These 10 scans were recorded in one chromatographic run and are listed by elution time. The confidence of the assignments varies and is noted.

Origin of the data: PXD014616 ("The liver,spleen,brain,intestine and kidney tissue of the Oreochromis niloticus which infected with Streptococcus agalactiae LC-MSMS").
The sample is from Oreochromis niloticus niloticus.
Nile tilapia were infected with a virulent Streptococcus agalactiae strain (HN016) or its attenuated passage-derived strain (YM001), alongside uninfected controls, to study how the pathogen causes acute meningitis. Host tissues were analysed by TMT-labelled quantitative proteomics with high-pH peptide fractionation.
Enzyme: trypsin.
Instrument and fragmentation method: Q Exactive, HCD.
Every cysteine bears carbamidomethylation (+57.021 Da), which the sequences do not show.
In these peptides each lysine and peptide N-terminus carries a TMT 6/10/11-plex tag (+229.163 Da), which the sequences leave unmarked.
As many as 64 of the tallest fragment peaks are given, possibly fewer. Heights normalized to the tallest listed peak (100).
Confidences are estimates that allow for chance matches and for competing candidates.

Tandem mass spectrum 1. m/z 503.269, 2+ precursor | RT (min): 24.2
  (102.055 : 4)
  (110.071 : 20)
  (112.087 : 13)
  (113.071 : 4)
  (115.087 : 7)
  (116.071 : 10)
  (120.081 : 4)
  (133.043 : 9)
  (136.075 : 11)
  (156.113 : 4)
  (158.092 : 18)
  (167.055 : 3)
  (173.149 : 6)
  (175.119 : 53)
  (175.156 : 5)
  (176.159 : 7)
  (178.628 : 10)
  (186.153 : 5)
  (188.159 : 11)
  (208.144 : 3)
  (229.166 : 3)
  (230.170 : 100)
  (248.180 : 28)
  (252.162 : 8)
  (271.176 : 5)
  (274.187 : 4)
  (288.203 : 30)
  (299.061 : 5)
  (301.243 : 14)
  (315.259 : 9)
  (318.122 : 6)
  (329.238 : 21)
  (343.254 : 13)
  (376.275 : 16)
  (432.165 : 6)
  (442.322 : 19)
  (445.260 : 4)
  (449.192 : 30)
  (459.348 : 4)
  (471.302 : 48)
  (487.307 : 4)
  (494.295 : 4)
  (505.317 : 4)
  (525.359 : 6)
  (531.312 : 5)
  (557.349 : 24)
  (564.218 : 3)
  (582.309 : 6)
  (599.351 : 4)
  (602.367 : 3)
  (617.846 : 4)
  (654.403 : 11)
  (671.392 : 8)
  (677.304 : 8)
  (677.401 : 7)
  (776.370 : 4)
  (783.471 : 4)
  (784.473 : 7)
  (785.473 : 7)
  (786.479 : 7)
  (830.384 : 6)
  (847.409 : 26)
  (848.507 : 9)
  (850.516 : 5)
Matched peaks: intact tag 230.170; y1 175.119; y4 449.192; b3 557.349; b2 442.322; y1-NH3 158.092; imm. R-NH3 112.087; b1 343.254; imm. C(cam) 133.043; a1 315.259; b5 671.392; y4-NH3 432.165; y2-NH3 318.122; y5 564.218
Call: LVDGGCR
How sure: moderate, 75%
Other contenders: something else [very weak, 25%]
Observed mass: 1004.523 Da

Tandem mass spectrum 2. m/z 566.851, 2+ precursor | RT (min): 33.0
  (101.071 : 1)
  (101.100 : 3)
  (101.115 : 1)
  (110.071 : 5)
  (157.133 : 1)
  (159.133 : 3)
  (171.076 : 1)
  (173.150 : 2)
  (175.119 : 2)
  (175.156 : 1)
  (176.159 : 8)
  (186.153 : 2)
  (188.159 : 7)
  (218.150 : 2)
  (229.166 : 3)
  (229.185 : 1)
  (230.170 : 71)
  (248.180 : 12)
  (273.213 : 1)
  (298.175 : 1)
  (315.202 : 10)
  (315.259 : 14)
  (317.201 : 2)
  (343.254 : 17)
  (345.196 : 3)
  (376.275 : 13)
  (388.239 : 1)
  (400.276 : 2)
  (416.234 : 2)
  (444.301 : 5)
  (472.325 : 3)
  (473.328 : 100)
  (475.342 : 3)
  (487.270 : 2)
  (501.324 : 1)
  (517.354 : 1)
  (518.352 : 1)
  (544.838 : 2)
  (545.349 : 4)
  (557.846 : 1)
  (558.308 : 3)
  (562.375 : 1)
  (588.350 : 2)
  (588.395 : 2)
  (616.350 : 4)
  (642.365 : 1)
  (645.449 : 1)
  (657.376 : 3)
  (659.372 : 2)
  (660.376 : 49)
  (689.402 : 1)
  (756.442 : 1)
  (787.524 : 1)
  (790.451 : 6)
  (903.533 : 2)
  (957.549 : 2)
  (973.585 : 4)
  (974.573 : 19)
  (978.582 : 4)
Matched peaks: nothing assigned
Call: none found
Observed mass: 1131.687 Da

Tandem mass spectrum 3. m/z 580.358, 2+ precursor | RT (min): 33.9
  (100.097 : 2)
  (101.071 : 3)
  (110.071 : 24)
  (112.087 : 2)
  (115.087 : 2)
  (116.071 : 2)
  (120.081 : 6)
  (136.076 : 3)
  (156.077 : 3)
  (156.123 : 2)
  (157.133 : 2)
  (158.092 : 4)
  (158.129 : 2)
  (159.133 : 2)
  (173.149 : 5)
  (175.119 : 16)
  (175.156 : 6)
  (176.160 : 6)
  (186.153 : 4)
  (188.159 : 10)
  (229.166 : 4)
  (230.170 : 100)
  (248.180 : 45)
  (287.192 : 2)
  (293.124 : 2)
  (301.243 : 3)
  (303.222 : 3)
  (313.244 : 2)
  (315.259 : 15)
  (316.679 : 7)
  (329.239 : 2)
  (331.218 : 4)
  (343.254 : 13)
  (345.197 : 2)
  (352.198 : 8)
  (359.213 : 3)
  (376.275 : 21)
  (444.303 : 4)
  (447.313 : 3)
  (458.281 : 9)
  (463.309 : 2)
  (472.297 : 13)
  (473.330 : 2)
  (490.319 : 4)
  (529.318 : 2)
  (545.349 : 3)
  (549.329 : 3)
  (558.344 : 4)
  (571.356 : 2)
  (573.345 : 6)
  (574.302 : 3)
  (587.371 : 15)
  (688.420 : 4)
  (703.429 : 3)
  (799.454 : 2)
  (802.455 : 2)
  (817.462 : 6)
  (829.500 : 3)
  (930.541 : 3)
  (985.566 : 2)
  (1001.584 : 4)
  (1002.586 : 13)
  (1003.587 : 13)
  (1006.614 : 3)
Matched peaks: nothing assigned
Call: unassigned
Observed mass: 1158.701 Da

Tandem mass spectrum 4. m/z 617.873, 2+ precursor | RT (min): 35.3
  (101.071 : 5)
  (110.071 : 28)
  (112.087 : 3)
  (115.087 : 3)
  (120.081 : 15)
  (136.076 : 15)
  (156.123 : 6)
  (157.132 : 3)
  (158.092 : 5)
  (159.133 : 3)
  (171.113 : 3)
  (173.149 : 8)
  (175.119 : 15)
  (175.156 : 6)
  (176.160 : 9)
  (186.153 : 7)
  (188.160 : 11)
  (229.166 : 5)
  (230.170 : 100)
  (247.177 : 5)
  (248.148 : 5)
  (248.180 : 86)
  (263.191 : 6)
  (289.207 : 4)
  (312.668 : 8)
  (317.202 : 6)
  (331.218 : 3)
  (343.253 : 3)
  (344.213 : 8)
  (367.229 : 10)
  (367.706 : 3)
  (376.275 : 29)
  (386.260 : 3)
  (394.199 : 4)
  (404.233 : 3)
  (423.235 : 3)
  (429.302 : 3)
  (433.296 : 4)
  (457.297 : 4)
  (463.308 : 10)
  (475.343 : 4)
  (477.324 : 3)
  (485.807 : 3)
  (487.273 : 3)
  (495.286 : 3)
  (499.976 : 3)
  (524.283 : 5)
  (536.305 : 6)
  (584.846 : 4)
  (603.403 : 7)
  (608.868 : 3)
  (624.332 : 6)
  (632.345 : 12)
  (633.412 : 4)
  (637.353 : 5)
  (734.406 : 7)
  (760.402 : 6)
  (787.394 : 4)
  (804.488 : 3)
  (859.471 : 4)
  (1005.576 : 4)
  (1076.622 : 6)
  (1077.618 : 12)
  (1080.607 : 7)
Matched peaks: intact tag 230.170; y1 376.275; b4 632.345; y3 603.403; b1 317.202; b5 760.402; imm. Q 101.071; y2 475.343; a1 289.207; b6 859.471; precursor-H2O++ 608.868; b2 404.233
Call: SSLDQVK
How sure: weak, 55%
Other contenders: something else [weak, 45%]
Observed mass: 1233.731 Da

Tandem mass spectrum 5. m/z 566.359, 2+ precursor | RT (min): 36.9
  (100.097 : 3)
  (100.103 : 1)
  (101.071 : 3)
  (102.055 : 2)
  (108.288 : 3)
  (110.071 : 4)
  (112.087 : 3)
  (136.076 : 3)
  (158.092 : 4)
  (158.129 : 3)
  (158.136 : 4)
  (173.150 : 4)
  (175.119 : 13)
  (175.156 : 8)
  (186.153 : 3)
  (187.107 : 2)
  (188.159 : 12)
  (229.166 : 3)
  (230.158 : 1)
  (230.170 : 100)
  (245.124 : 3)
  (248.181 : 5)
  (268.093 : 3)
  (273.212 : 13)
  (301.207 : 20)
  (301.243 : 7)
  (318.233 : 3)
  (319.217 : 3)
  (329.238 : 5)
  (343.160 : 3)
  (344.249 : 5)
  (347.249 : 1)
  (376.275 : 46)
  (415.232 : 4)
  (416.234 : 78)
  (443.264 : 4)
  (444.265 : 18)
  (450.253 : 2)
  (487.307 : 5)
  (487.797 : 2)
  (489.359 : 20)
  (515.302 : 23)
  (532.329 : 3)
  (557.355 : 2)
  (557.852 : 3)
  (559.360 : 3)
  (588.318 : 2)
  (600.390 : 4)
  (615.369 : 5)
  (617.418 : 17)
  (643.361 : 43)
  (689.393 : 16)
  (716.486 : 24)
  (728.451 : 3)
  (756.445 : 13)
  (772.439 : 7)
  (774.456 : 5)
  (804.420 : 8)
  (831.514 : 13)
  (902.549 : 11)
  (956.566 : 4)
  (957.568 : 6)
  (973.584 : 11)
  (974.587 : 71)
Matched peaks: nothing assigned
Call: no peptide assigned
Observed mass: 1130.703 Da

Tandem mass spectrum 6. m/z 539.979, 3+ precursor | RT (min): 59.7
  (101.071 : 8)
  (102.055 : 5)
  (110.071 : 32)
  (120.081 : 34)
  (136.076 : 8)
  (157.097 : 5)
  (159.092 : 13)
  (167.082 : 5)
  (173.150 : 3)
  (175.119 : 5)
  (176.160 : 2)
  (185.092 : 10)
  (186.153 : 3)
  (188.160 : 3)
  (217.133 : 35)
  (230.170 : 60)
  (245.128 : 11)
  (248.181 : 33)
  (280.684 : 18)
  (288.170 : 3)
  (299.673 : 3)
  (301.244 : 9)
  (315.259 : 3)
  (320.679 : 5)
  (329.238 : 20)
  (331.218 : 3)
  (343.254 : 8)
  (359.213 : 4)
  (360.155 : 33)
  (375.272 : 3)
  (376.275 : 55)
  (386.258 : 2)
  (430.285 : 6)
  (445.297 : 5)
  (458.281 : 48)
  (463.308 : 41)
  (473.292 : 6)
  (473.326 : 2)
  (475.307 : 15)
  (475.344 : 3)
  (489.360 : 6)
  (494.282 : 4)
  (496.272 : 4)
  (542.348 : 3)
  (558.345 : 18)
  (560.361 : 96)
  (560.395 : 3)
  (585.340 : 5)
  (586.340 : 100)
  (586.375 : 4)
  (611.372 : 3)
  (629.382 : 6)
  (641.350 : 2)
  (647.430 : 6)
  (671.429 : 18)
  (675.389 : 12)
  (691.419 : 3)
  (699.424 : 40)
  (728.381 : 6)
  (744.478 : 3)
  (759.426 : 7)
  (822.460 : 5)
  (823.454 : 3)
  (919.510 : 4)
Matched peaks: b3 586.340; y3 560.361; intact tag 230.170; y1 376.275; b2 458.281; y2 463.308; b4 699.424; int. PF-CO 217.133; imm. F 120.081; int. PFD 360.155; b1 329.238; a3 558.345; a4 671.429; y3++ 280.684; y4 675.389; int. PF 245.128; int. PS 185.092; a1 301.244; imm. Q 101.071; a2 430.285; int. PS-CO 157.097; int. PS-H2O 167.082; y5 822.460; imm. E 102.055; y2-H2O 445.297; y6 919.510; y3-H2O 542.348
Call: VEQIPFDPSK
How sure: very strong, 99%
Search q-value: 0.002
Protein's organism: Oreochromis niloticus
Observed mass: 1616.915 Da

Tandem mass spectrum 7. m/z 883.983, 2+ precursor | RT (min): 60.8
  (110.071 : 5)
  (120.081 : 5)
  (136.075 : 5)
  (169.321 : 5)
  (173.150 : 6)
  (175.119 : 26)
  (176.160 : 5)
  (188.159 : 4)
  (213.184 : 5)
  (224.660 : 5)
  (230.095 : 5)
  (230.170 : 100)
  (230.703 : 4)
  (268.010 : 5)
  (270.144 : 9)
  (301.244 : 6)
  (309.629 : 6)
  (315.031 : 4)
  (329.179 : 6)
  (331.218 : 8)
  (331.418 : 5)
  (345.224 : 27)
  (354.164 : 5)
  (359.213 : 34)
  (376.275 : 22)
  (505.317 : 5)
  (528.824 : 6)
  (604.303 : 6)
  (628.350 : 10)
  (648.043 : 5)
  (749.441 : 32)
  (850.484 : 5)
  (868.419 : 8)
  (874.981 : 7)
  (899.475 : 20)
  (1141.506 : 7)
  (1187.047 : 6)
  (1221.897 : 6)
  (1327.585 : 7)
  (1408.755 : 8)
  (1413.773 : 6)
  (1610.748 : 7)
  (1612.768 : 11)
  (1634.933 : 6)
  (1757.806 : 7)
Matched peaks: nothing assigned
Call: not identified
Observed mass: 1765.951 Da

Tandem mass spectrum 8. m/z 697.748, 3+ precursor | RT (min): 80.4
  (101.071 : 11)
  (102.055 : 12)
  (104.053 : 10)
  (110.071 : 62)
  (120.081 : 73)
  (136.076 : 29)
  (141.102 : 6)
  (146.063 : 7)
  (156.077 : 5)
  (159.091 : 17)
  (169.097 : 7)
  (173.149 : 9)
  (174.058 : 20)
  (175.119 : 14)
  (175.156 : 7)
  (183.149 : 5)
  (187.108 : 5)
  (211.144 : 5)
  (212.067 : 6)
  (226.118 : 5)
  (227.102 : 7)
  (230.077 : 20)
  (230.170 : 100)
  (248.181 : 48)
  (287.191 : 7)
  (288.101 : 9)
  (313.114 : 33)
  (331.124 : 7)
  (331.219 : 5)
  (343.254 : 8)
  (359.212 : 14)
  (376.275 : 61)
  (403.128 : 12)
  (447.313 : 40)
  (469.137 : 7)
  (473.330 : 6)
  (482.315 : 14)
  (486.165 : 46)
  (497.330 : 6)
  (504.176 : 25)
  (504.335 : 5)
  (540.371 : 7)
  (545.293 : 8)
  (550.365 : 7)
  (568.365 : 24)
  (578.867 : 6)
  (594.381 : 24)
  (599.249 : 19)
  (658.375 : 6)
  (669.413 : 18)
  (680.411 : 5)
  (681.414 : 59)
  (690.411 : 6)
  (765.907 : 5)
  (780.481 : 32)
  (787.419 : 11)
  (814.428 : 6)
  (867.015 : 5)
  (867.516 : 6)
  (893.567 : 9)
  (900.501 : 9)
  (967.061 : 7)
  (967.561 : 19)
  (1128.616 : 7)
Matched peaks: intact tag 230.170; y1 376.275; imm. W 159.091; y4++ 482.315; b1 359.212; imm. E 102.055; b4 787.419; b5 900.501; b2 545.293; b7 1128.616; y10++ 13C 867.516; b3 658.375; a1 331.219; y10++ 867.015
Call: EWLEILDETKK
How sure: strong, 85%
Other contenders: something else [very weak, 15%]
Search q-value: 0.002
Protein's organism: Oreochromis niloticus
Observed mass: 2090.222 Da

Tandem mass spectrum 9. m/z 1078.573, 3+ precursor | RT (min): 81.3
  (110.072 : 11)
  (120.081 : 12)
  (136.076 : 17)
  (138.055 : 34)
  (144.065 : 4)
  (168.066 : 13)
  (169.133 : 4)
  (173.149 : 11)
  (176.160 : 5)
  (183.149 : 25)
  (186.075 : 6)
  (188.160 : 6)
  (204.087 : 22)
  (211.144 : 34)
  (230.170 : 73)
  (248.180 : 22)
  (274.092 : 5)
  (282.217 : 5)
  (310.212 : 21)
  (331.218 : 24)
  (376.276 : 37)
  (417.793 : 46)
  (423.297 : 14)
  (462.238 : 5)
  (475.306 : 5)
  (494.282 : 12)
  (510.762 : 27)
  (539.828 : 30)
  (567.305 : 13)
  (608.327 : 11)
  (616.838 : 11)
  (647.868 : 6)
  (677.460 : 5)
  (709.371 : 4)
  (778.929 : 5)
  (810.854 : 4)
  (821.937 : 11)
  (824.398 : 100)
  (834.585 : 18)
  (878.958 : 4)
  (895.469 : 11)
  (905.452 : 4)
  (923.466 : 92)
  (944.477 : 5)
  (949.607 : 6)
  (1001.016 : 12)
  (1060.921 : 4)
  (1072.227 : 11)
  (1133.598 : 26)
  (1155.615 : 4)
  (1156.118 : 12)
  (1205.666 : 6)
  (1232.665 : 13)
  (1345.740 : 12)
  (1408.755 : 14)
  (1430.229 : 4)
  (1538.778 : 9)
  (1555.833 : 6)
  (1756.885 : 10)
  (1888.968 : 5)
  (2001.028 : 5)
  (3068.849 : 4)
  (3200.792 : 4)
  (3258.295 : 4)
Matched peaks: nothing assigned
Call: no reliable match
Observed mass: 3232.697 Da

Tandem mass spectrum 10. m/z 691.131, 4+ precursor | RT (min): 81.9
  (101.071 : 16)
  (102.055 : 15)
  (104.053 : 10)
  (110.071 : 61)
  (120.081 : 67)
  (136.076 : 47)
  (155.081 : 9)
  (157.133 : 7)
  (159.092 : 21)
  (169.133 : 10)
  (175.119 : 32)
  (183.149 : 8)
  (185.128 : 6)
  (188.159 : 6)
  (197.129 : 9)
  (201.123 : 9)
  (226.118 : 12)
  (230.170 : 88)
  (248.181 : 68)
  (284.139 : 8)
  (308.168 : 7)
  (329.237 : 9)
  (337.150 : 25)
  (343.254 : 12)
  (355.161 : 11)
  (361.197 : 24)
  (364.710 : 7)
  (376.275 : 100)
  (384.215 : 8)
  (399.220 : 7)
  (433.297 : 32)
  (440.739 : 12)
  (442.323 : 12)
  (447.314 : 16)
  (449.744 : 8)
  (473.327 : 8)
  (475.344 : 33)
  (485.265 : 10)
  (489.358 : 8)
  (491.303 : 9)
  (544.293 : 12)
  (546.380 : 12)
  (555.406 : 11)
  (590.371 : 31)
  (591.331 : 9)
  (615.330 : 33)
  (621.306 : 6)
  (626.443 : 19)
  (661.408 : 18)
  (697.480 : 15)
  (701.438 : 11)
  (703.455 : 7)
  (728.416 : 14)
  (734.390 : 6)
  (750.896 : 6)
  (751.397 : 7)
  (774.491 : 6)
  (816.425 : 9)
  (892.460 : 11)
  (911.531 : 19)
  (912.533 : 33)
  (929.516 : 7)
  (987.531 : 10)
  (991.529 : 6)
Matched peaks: y1 376.275; intact tag 230.170; b4 615.330; y2 475.344; y3 590.371; y4 661.408; imm. Q 101.071; imm. E 102.055; b5 728.416; b3 544.293; b8 987.531; y5 774.491
Call: NEAALSTALSQNAALSSELADVK
How sure: strong, 90%
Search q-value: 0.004
Protein's organism: Oreochromis niloticus
Observed mass: 2760.495 Da